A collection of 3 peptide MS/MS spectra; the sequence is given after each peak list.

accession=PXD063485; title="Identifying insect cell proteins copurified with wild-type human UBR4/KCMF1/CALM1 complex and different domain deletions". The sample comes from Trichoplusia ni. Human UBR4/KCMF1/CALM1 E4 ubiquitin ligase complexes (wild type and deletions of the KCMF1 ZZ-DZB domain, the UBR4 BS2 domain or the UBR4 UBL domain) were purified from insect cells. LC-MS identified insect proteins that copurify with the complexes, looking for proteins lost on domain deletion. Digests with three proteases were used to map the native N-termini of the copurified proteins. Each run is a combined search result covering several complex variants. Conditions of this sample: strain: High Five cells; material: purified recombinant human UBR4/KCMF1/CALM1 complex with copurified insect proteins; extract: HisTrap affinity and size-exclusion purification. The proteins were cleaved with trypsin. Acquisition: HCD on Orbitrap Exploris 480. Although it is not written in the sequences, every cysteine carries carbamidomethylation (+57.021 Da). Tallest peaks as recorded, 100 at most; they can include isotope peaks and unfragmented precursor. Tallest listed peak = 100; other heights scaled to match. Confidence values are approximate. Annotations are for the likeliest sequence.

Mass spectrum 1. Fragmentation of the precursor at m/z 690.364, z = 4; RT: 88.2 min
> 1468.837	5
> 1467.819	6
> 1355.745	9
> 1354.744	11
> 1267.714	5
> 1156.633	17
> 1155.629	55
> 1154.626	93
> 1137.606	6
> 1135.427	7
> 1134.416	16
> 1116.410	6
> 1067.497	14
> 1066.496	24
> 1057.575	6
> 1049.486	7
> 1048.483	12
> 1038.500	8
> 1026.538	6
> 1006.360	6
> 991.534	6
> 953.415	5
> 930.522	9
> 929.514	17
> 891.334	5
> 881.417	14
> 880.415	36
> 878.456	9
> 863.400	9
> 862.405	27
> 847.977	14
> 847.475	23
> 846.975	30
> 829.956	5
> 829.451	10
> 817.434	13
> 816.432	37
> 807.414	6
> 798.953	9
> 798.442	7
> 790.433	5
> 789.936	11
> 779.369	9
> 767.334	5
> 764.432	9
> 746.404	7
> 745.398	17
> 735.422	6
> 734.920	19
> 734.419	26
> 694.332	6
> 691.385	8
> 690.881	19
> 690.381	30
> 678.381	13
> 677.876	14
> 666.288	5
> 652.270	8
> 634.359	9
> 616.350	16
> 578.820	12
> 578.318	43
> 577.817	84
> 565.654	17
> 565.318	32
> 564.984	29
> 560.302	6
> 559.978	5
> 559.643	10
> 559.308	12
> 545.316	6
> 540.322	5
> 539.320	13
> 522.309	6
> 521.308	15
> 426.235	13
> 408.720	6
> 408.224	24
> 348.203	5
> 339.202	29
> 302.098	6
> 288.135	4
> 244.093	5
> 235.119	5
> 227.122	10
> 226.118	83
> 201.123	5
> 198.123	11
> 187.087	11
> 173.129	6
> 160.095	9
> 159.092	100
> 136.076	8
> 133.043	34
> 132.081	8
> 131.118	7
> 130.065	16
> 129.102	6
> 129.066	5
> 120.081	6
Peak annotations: y4 (545.316); y5 +A (616.350); y6 +E (745.398); y7 +A (816.432); y7^2+ (408.720); y8 +I (929.514); y9 +Q (1057.575); y10 +P (1154.626); y10^2+ (577.817); y11 +I (1267.714); y11^2+ (634.359); y12 +S (1354.744); y12^2+ (677.876); y13 +I (1467.819); y13^2+ (734.419); y14^2+ +Q (798.442); y15^2+ +P (846.975); y15^3+ (564.984); b3 +LPH (348.203); b7 (779.369); b8 +T (880.415); b9 +W (1066.496); y1-18 (129.102); y10-17 (1137.606); y14-17^2+ (789.936); b8-18 (862.405); b9-18 (1048.483); b12-17^2+ (694.332); a9 (1038.500); int. IS-28 (173.129); int. PQ-28 (198.123); int. IS (201.123); int. PQ (226.118); int. PH (235.119); int. TW (288.135); int. PQI (339.202); int. PQIS (426.235); int. PQISI (539.320); int. PHTNSE (666.288); imm W (159.092); imm W M+1 (160.095); int. PQ M+1 (227.122); int. PQISI M+1 (540.322); y15^3+ M+1 (565.318); y15^3+ M+2 (565.654); y10^2+ M+1 (578.318); y10^2+ M+2 (578.820); y12^2+ M+1 (678.381); y13^2+ M+1 (734.920); y13^2+ M+2 (735.422); y6 M+1 (746.404); y14-17^2+ M+1 (790.433); y7 M+1 (817.434); y15^2+ M+1 (847.475); y15^2+ M+2 (847.977); b8-18 M+1 (863.400); b8 M+1 (881.417); y8 M+1 (930.522); b9-18 M+1 (1049.486); b9 M+1 (1067.497); y10 M+1 (1155.629); y10 M+2 (1156.633); y12 M+1 (1355.745)
First choice: LPHTNSETWPQISIPQIAEANQRK (near certain, 99%)
Formula: C121H192N36O38; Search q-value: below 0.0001; Protein: Enhancer of mRNA-decapping protein 4 isoform X1 (LOC113501101, A0A7E5WB31)

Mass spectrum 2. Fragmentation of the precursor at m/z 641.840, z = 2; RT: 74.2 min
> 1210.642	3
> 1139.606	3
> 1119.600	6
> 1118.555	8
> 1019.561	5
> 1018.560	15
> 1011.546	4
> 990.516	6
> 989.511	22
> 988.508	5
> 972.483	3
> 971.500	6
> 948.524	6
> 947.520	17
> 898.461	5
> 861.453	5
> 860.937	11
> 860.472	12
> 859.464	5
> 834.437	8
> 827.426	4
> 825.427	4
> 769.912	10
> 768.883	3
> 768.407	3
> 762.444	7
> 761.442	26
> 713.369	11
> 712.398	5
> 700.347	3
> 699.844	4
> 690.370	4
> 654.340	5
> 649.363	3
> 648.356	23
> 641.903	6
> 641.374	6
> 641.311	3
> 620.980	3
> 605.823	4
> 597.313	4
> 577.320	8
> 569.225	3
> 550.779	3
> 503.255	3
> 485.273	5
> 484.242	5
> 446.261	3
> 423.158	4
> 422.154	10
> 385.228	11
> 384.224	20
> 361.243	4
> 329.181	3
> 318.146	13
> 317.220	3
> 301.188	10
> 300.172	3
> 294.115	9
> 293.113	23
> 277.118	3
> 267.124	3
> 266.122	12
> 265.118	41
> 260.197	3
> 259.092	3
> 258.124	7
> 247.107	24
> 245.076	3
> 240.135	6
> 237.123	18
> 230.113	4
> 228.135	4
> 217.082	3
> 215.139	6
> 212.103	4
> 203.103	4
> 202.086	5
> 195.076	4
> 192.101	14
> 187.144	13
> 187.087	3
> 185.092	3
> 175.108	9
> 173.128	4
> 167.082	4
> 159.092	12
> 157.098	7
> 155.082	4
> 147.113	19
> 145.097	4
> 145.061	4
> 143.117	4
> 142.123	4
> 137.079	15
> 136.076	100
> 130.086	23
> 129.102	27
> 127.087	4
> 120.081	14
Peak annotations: y1 +K (147.113); y2 +I (260.197); y3 +T (361.243); y5 +SE (577.320); y6 +A (648.356); y7 +L (761.442); y8 +W (947.520); y9 +A (1018.560); y10 +T (1119.600); b2 +YT (265.118); y1-18 (129.102); y1-17 (130.086); b2-18 (247.107); b3-18 (318.146); b10-18 (1118.555); a2 (237.123); int. TI-28 (187.144); int. TI (215.139); int. SE (217.082); int. AW (258.124); int. WL (300.172); imm Y (136.076); imm W (159.092); imm Y M+1 (137.079); b2 M+1 (266.122); b2 M+2 (267.124); y6 M+1 (649.363); y7 M+1 (762.444); y8 M+1 (948.524); y9 M+1 (1019.561)
First choice: YTAWLASETIK (near certain, 99%)
Formula: C60H91N13O18; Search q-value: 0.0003; Protein: Protein purity of essence (LOC113494523, A0A7E5VK81)

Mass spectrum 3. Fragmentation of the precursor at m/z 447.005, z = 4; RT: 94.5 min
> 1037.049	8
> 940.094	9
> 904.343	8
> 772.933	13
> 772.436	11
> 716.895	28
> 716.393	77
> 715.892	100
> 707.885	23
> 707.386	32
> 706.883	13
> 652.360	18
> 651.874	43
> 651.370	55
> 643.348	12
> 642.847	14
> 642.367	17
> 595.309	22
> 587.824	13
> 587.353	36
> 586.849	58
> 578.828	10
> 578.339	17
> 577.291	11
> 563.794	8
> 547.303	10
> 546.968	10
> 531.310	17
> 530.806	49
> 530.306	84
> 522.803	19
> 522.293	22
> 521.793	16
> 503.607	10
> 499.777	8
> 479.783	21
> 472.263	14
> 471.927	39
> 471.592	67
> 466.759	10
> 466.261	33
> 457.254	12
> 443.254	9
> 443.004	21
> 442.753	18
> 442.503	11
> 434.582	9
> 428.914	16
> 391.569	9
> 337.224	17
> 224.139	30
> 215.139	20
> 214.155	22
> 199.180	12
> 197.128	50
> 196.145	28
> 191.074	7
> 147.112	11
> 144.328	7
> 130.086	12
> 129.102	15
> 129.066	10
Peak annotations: y1 +K (147.112); y7^2+ (479.783); y8^2+ +T (530.306); y9^2+ +L (586.849); y9^3+ (391.569); y10^2+ +E (651.370); y10^3+ (434.582); y11^2+ +E (715.892); y12^2+ +I (772.436); b11^3+ (466.261); b13^3+ +EL (546.968); y1-18 (129.102); y1-17 (130.086); y8-17^2+ (521.793); y9-17^2+ (578.339); y10-18^2+ (642.367); y11-18^2+ (706.883); b2-18 (224.139); b3-18 (337.224); b5-18 (595.309); a2 (214.155); p-18^4+ (442.503); p-17^4+ (442.753); int. LT-18 (197.128); int. LT (215.139); p-17^4+ M+1 (443.004); p-17^4+ M+2 (443.254); y8^2+ M+1 (530.806); y8^2+ M+2 (531.310); b13^3+ M+1 (547.303); y9^2+ M+1 (587.353); y10^2+ M+1 (651.874); y11^2+ M+1 (716.393); y11^2+ M+2 (716.895); y12^2+ M+1 (772.933)
First choice: QLIEELTARWRELK (near certain, 99%)
Formula: C80H133N23O23; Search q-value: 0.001; Protein: Spectrin beta chain (LOC113495669, A0A7E5VQ84)